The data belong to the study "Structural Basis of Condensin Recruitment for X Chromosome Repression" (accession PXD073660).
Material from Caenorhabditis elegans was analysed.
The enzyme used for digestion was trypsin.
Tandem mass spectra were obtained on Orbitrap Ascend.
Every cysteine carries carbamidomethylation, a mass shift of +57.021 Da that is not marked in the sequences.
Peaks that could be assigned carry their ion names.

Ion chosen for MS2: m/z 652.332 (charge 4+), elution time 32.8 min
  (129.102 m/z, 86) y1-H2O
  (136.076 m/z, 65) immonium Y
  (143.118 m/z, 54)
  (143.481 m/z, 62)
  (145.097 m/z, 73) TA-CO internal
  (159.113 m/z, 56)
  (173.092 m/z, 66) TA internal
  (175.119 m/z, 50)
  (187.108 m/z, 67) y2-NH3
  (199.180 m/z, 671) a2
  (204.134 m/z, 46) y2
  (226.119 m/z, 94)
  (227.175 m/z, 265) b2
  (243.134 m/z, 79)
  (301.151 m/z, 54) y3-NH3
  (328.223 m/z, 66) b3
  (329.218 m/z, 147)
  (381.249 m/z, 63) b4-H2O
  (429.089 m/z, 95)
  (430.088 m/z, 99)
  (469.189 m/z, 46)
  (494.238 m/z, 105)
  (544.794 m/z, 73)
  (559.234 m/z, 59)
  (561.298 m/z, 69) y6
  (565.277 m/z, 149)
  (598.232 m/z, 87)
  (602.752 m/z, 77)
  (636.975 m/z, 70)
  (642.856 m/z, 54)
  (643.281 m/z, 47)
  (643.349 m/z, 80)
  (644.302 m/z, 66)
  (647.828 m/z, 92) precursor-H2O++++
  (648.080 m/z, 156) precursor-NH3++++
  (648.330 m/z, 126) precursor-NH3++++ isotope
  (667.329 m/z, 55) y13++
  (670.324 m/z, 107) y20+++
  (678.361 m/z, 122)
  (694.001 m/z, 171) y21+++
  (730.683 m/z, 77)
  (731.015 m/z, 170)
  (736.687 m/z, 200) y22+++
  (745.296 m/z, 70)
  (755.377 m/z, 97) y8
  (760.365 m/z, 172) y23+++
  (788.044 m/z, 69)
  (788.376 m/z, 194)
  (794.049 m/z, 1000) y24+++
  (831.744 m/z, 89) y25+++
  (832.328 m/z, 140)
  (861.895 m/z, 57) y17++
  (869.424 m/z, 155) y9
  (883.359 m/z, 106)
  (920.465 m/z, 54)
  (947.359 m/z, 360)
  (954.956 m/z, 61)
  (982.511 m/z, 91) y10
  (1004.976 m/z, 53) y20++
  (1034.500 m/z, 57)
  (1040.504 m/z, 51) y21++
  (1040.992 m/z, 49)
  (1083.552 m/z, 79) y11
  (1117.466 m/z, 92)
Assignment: IITAQATGKGCATSYTLNGHAATNGK
Probability: 99%
Chemical formula: C109H180N34O38S; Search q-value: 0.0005; Protein match: Mitotic chromosome and X-chromosome-associated protein mix-1 (mix-1, Q09591); Protein positions: 102-127; Organism: Caenorhabditis elegans; Observed mass: 2605.299 Da; Residues the ladder does not order: T7-K9, G10-T13, S14-Y15, G19-H20, A21-N24, G25-K26